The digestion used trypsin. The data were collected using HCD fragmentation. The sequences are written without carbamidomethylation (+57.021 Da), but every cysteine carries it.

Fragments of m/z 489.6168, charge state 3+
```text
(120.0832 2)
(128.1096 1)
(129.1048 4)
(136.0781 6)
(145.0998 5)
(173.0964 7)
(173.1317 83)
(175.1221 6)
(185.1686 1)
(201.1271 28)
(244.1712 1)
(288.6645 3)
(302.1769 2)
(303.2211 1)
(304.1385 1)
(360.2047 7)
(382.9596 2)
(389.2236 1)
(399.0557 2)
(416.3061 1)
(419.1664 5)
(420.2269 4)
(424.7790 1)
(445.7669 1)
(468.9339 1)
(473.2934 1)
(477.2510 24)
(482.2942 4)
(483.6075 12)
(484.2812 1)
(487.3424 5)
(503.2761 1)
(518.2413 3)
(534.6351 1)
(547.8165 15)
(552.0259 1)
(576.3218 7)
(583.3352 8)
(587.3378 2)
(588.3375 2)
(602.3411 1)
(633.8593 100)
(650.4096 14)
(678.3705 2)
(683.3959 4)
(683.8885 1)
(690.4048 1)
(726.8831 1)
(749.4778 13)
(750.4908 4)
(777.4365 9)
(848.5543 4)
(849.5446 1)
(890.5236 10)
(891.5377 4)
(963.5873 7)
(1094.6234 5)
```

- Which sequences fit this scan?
  TVTAM(+15.99)AVVYVLKR
Match probability: 85%
Competing matches: none in contention

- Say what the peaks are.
  175.1221 -> y1, 416.3061 -> y3, 1094.6234 -> y9, 547.8165 -> y9^2, 583.3352 -> y10^2, 633.8593 -> y11^2, 683.3959 -> y12^2, 201.1271 -> b2, 302.1769 -> b3, 173.1317 -> a2, 483.6075 -> prec-18^3, 136.0781 -> Y immonium